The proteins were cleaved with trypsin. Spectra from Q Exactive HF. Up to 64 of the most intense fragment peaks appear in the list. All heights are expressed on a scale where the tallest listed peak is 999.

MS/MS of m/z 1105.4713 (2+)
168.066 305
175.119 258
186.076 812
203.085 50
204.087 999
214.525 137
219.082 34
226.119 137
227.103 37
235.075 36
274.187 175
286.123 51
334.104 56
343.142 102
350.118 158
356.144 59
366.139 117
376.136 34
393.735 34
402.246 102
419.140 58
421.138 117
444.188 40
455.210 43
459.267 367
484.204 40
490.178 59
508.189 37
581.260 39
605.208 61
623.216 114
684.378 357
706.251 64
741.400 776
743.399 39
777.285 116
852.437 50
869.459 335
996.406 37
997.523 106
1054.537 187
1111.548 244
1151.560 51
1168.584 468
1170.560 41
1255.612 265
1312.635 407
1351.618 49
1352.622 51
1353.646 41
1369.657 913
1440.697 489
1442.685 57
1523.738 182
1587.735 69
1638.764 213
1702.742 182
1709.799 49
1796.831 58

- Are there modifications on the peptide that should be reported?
  Yes. What should be reported: oxidation on M3 and oxidation on M7.

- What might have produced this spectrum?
  MAM[+15.9949]SADM[+15.9949]AGGSGGGQQGPQGQVR (strong); or M[+15.9949]AMSADM[+15.9949]AGGSGGGQQGPQGQVR (very weak)

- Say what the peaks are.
  175.12 y1 | 274.19 y2 | 402.25 y3 | 459.27 y4 | 684.38 y6 | 741.40 y7 | 869.46 y8 | 997.52 y9 | 1054.54 y10 | 1168.58 y12 | 1255.61 y13 | 1312.64 y14 | 1369.66 y15 | 1440.70 y16 | 1587.74 y17 | 1702.74 y18 | 203.09 b2 | 350.12 b3 | 508.19 b5 | 623.22 b6 | 852.44 y8-NH3 | 1151.56 y12-NH3 | 1352.62 y15-NH3 | 1523.74 y17-CH4SO | 1638.76 y18-CH4SO | 1709.80 y19-CH4SO | 1796.83 y20-CH4SO | 286.12 b3-CH4SO | 419.14 b4-H2O | 444.19 b5-CH4SO | 490.18 b5-H2O | 605.21 b6-H2O | 706.25 b7-CH4SO | 777.29 b8-CH4SO | 219.08 int(AM[+15.9949]) | 226.12 int(PQ) | 235.08 int(M[+15.9949]S) | 334.10 int(ADM[+15.9949]) | 421.14 int(M[+15.9949]SAD)

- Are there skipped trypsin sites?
  Missed sites: 0.

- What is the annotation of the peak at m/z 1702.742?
  Peak at m/z 1702.742, assigned y18: the last 18 residues (DMAGGSGGGQQGPQGQVR), charge 1+.

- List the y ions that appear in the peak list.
  y1, y2, y3, y4, y6, y7, y8, y9, y10, y12, y13, y14, y15, y16, y17 and y18.

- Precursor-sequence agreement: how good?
  Theoretical m/z 1105.4728; mass error -1.4 ppm.